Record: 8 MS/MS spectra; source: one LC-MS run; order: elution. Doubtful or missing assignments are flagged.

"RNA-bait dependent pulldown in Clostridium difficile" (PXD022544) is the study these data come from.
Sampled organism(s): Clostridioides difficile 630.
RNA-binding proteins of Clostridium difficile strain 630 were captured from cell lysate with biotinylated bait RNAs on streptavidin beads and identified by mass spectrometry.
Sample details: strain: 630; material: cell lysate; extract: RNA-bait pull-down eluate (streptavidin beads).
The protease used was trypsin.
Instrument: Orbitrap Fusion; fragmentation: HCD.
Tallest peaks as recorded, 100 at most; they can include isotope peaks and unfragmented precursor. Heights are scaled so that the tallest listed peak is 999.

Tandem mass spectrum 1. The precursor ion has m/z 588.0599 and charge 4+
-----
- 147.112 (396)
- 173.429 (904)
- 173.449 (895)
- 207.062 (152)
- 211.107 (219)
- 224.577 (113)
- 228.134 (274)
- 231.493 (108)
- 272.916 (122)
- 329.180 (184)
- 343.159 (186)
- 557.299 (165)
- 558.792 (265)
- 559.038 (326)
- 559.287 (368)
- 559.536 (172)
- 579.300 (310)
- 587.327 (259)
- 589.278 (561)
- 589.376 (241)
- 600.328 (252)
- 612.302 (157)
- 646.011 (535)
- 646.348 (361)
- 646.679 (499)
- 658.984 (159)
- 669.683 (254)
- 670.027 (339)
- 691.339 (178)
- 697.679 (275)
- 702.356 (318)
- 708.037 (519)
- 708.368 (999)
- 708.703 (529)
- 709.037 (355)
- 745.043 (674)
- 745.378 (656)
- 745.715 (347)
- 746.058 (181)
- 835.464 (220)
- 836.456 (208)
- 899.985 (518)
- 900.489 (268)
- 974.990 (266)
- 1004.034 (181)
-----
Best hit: VQDAHEAIRPTSVDRTPESIK (0.90)
Modifications: none
Molecular formula: C99H165N31O35
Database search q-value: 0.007
Assignments: 708.368 y19+++ M+1, 646.011 y17+++, 708.703 y19+++ M+2, 708.037 y19+++, 899.985 y16++, 646.679 y17+++ M+2, 147.112 y1+, 559.287 b10++, 646.348 y17+++ M+1, 709.037 y19+++ M+3, 228.134 b2+, 900.489 y16++ M+1, 669.683 y18+++, 600.328 y16+++, 835.464 y15++, 211.107 b2-NH3+, 343.159 b3+, 329.180 y6-NH3++, 1004.034 y18++, 557.299 y10-H2O++

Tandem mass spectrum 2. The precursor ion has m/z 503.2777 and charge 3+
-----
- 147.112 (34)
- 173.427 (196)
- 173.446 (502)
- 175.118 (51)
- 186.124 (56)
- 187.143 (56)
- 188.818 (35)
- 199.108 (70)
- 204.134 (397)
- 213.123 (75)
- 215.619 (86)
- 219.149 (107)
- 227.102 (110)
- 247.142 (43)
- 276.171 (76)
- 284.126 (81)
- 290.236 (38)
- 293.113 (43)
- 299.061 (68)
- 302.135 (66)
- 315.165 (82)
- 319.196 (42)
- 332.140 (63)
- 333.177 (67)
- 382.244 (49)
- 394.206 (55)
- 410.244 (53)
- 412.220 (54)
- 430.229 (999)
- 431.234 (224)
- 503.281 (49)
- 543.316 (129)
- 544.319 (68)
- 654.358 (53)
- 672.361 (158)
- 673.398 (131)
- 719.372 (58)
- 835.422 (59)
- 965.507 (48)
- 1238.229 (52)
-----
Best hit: VFKLNAYEIPEGK (0.99)
Modifications: none
Molecular formula: C71H110N16O20
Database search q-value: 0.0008
Assignments: 430.229 y4+, 204.134 y2+, 431.234 y4+ M+1, 672.361 y6+, 673.398 b6+, 543.316 y5+, 227.102 internal PE, 219.149 a2+, 215.619 y4++, 315.165 y3-H2O+, 284.126 internal PEG, 276.171 internal FK, 199.108 internal PE-CO, 544.319 y5+ M+1, 333.177 y3+, 835.422 y7+, 186.124 y2-H2O+, 412.220 y4-H2O+, 654.358 y6-H2O+, 965.507 b8+, 247.142 b2+, 293.113 internal YE, 147.112 y1+

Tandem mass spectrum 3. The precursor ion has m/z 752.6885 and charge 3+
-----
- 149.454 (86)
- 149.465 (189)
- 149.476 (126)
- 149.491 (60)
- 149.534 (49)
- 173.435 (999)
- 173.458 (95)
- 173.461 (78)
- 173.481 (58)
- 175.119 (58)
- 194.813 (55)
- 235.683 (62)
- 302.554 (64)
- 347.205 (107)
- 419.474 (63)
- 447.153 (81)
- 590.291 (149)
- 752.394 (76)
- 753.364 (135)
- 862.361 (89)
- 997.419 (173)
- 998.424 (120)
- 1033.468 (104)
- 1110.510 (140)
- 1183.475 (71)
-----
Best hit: SKGNTVSPM[Oxidation]DIIDEYGADTAR (0.90)
Modifications: oxidation on M9
Molecular formula: C93H150N26O37S
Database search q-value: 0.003
Assignments: 997.419 y9+, 590.291 y6+, 1110.510 y10+, 998.424 y9+ M+1, 347.205 y3+, 1033.468 b10+, 447.153 internal SPM[Oxidation]D, 175.119 y1+

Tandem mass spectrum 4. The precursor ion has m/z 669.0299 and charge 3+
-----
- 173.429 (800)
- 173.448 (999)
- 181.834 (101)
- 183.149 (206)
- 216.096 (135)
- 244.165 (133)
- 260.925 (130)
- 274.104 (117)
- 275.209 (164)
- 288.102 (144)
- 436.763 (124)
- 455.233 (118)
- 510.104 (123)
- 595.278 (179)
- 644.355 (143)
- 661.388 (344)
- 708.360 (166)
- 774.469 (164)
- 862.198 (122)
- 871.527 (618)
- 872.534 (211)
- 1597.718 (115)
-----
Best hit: [Acetyl]-MNITKFEDLPISEGIKK (0.90)
Modifications: acetylation on the N-terminus
Molecular formula: C90H149N21O28S
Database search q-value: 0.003
Assignments: 871.527 y8+, 661.388 y6+, 872.534 y8+ M+1, 774.469 y7+, 275.209 y2+, 288.102 b2+, 644.355 y6-NH3+, 274.104 internal SEG

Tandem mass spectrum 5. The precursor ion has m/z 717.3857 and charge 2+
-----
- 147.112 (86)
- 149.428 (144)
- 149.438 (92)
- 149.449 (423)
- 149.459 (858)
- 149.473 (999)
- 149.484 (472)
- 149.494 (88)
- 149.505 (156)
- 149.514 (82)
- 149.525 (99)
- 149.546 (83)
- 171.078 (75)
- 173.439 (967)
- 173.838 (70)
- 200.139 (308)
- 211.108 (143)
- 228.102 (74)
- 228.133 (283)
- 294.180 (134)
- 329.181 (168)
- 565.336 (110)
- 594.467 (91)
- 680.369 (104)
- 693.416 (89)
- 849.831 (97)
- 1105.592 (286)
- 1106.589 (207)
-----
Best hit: NLTPESLNTAVFK (0.90)
Modifications: none
Molecular formula: C64H104N16O21
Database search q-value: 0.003
Assignments: 200.139 a2+, 1105.592 y10+, 228.133 b2+, 1106.589 y10+ M+1, 329.181 b3+, 211.108 b2-NH3+, 294.180 y2+, 565.336 y5+, 147.112 y1+

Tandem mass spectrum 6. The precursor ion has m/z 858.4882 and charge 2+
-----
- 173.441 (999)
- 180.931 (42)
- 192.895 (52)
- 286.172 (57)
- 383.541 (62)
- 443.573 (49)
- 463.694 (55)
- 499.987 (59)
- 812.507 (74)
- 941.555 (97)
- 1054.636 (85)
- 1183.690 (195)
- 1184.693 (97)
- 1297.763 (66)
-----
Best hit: KAGYIEIESPIILNR (0.90)
Modifications: none
Molecular formula: C78H130N20O23
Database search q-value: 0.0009
Assignments: 1183.690 y10+, 1184.693 y10+ M+1, 941.555 y8+, 1054.636 y9+, 812.507 y7+

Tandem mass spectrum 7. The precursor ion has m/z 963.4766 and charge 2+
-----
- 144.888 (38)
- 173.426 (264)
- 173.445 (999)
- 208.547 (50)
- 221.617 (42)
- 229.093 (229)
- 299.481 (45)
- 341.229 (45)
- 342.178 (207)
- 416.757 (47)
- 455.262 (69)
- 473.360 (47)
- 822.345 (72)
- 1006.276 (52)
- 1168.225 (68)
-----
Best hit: NNILIFDGAM[Oxidation]GTM[Oxidation]LQQK (0.60)
Assignments: 229.093 b2+, 342.178 b3+, 455.262 b4+

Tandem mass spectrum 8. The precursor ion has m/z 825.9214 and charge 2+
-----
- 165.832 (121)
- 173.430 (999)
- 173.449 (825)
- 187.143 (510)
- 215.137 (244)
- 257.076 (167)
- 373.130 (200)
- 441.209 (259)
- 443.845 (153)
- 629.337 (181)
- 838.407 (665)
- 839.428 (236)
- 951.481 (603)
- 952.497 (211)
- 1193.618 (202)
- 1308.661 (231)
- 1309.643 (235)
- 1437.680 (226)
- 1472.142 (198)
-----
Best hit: TLQDEIIGRTEQTF (0.90)
Modifications: none
Molecular formula: C71H115N19O26
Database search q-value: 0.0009
Assignments: 838.407 y7+, 951.481 y8+, 187.143 a2+, 215.137 b2+, 1308.661 y11+, 1193.618 y10+